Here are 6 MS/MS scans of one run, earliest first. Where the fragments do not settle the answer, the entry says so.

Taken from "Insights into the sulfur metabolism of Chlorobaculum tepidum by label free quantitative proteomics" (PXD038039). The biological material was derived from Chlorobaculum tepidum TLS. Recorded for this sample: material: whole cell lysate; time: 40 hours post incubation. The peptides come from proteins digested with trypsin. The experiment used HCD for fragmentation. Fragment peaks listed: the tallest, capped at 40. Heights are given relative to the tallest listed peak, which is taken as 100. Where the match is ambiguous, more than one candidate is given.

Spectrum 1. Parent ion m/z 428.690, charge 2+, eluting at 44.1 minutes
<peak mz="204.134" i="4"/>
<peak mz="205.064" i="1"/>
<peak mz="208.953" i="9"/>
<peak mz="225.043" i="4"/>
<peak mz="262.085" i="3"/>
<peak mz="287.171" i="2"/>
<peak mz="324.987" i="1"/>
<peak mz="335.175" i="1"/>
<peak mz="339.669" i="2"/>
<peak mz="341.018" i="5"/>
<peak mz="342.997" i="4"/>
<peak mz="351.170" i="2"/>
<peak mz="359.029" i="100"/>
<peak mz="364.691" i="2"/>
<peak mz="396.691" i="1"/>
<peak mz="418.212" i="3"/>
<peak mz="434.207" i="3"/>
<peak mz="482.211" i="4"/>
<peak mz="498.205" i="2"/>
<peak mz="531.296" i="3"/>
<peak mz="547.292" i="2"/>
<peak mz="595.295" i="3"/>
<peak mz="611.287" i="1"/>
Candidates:
1. GGM(+15.99)IMM(+15.99)GK (0.45)
2. GGM(+15.99)IM(+15.99)MGK (0.40)
The peaks do not settle the modification site.
Protein match: Serine hydroxymethyltransferase (glyA, Q8KC36)
Position in protein: 235-242
Species: Chlorobaculum tepidum
Peaks accounted for, assuming the first: {"y2": 204.134, "b3": 262.085, "y3-CH4SO": 287.171, "y3": 351.170, "precursor-CH4SO^2": 396.691, "y4-CH4SO": 418.212, "y4": 482.211, "y5-CH4SO": 531.296, "y5": 595.295}

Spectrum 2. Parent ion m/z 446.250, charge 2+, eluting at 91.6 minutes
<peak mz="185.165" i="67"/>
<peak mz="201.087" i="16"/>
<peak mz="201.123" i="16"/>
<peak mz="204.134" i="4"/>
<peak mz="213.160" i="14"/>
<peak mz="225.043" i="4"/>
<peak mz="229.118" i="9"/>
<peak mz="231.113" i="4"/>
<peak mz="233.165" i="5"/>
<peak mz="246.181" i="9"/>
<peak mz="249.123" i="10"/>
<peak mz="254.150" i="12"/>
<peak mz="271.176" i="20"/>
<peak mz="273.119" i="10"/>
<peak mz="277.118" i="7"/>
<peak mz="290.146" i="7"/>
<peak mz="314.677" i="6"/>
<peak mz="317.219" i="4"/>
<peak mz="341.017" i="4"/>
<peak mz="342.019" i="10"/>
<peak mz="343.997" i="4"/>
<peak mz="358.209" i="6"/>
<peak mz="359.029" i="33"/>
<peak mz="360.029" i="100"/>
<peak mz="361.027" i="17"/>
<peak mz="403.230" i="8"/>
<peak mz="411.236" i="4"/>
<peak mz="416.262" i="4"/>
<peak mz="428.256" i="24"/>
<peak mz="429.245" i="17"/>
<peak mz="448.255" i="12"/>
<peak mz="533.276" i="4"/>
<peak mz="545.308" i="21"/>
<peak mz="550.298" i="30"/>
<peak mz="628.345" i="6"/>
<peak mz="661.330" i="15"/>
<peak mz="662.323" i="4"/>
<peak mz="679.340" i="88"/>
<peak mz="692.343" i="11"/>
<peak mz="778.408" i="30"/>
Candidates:
1. IVEFIDR (0.99)
Mods: none
Calculated monoisotopic mass: 890.4862 Da
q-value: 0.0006
Protein match: Serine hydroxymethyltransferase (glyA, Q8KC36)
Position in protein: 397-403
Species: Chlorobaculum tepidum
Peaks accounted for: {"a2": 185.165, "internal VE-CO": 201.123, "b2": 213.160, "internal VE": 229.118, "internal EF-CO": 249.123, "y2-NH3": 273.119, "internal EF": 277.118, "y2": 290.146, "y3": 403.230, "y4-NH3": 533.276, "y4": 550.298, "y5-H2O": 661.330, "y5": 679.340, "y6": 778.408}

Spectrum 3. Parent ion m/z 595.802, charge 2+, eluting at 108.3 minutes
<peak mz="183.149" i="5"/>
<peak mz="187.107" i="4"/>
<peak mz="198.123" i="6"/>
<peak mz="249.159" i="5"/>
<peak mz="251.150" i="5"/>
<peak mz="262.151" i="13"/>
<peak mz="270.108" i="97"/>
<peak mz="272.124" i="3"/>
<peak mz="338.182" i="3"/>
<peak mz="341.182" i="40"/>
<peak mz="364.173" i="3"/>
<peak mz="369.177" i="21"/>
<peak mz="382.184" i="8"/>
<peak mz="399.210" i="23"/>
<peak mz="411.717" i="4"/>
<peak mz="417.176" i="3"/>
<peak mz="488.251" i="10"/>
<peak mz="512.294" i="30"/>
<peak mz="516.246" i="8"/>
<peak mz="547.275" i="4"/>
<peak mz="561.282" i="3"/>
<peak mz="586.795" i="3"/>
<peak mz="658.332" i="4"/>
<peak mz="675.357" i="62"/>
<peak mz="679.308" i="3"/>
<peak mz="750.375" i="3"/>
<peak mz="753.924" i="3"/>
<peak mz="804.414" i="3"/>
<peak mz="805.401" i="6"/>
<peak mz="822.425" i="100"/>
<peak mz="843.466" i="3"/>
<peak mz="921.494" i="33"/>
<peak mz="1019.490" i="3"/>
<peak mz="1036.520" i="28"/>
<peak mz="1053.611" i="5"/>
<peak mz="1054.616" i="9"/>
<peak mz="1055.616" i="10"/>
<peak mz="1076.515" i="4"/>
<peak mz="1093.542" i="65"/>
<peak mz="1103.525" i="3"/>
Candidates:
1. EWTVGEWRK (0.75)
Peaks accounted for: {"y5^2": 338.182, "b3": 417.176, "a4": 488.251, "b4": 516.246, "precursor-H2O^2": 586.795, "y5-NH3": 658.332, "y5": 675.357}

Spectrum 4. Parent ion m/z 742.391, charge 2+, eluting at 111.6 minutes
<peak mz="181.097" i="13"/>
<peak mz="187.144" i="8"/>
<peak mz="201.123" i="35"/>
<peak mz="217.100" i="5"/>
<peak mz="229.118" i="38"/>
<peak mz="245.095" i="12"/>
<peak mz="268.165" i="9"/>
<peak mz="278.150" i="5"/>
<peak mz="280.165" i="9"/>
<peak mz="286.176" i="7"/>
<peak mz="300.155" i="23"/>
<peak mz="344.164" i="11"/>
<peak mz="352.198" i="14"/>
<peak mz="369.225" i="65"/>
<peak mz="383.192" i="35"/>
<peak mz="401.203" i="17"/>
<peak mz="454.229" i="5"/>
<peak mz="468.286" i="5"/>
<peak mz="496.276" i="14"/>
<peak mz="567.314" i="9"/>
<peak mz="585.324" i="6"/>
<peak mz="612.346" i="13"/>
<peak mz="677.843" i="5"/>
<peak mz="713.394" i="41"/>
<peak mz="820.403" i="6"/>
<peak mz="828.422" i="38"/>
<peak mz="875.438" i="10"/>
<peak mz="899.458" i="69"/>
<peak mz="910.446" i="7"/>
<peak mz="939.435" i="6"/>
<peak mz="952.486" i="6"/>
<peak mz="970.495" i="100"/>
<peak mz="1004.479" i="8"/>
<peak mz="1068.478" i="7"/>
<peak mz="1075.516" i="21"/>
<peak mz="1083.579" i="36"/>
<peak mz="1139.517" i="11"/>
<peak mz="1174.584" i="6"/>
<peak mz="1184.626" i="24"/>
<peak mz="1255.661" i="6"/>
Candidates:
1. DLATLAADTGSVPPR (0.99)
Mods: none
Calculated monoisotopic mass: 1482.7678 Da
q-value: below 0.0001
Protein match: Bacteriochlorophyllide d C-20 methyltransferase (bchU, Q8KGE0)
Position in protein: 45-59
Species: Chlorobaculum tepidum
Peaks accounted for: {"a2": 201.123, "b2": 229.118, "internal LAT-H2O": 268.165, "internal LAT": 286.176, "b3": 300.155, "y3-NH3": 352.198, "y3": 369.225, "b4-H2O": 383.192, "b4": 401.203, "b5-H2O": 496.276, "b6-H2O": 567.314, "b6": 585.324, "y6": 612.346, "y7": 713.394, "y8": 828.422, "y9": 899.458, "y10-H2O": 952.486, "y10": 970.495, "y11": 1083.579, "y12": 1184.626, "y13": 1255.661}
Probably co-isolated: M(+15.99)PVAEFLNM(+15.99)ENR (2+), giving b2 245.095, b3 344.164, y7 939.435, y8 1068.478, y9 1139.517

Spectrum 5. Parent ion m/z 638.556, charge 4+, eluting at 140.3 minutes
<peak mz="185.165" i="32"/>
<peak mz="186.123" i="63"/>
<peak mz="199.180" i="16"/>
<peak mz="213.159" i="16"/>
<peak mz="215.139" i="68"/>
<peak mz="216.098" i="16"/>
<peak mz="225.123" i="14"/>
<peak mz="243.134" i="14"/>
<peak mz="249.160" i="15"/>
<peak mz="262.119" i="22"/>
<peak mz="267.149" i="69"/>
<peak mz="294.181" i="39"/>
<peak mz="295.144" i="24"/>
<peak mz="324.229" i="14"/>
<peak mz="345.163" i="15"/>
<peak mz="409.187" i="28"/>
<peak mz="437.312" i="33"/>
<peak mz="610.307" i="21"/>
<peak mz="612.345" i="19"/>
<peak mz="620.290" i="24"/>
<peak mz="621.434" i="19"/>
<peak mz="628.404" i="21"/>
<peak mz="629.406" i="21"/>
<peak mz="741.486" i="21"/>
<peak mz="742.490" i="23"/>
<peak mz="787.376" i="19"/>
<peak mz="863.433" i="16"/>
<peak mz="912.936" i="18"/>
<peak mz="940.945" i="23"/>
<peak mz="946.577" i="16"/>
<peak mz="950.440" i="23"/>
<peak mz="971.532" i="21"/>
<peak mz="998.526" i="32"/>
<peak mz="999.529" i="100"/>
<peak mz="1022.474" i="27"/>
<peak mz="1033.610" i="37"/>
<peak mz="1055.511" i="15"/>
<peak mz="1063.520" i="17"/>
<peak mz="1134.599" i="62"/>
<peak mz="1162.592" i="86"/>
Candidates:
1. FFNVYGPNEYHKEDMTSVVFK (0.90)
Mods: none
Calculated monoisotopic mass: 2550.1889 Da
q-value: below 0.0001
Protein match: ADP-L-glycero-D-manno-heptose-6-epimerase (rfaD, Q8KCZ9)
Position in protein: 169-189
Species: Chlorobaculum tepidum
Peaks accounted for: {"a2": 267.149, "y2": 294.181, "b2": 295.144, "b3": 409.187, "y16^2": 940.945, "y17^2": 1022.474, "y9": 1055.511}

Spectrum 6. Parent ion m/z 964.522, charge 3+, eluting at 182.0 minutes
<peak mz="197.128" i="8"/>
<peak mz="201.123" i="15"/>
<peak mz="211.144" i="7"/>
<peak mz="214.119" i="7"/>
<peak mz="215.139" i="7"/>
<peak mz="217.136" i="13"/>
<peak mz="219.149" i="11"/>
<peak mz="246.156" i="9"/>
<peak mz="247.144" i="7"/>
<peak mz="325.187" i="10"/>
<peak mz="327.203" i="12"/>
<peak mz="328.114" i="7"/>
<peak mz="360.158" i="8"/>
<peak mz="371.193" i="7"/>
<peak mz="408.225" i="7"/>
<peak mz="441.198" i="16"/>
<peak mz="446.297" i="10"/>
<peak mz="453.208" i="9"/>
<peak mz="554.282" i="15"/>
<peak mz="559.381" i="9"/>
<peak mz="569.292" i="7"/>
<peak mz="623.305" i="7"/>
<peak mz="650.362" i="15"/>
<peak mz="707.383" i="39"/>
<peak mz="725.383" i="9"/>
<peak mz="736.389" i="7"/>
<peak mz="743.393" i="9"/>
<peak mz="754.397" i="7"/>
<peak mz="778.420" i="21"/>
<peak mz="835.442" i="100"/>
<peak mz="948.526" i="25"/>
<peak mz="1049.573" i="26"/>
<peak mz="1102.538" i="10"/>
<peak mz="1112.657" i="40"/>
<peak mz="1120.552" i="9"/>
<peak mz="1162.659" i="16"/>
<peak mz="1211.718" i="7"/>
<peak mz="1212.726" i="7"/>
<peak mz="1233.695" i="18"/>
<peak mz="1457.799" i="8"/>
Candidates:
1. TVTSPTGVVDYPINTIALTLGAGGTFVAR (0.90)
Mods: none
Calculated monoisotopic mass: 2890.5440 Da
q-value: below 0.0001
Protein match: Alpha oxoglutarate ferredoxin oxidoreductase, beta subunit (CT0162, Q8KG08)
Position in protein: 146-174
Species: Chlorobaculum tepidum
Peaks accounted for: {"internal TI-H2O": 197.128, "b2": 201.123, "internal PI": 211.144, "internal TI": 215.139, "internal FV-CO": 219.149, "y2": 246.156, "internal FV": 247.144, "internal PIN": 325.187, "b4-H2O": 371.193, "b6-H2O": 569.292, "y6": 650.362, "y7": 707.383, "b8-H2O": 725.383, "b8": 743.393, "y8": 778.420, "y9": 835.442, "y10": 948.526, "y11": 1049.573, "b11-H2O": 1102.538, "b11": 1120.552, "y12": 1162.659, "y13": 1233.695}